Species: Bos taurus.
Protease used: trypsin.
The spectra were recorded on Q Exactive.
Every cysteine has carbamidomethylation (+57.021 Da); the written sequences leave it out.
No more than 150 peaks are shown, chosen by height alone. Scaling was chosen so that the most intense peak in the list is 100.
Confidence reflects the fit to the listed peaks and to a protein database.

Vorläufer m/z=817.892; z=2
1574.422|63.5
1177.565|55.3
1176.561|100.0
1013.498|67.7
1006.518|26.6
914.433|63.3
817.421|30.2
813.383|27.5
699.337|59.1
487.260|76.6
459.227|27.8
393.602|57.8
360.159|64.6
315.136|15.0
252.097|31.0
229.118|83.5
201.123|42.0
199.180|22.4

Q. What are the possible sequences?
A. DLMVYVTNPDGSPAR
How sure: 99%

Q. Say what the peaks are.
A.
a2 201.123
b2 229.118
b3 360.159
b4 459.227
y5 487.260
y7 699.337
y8 813.383
y9 914.433
y10 1013.498
y11 1176.561
y11 isotope 1177.565

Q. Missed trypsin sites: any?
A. None present.

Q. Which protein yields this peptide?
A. Complement C3 (C3, Q2UVX4), residues 370 to 384.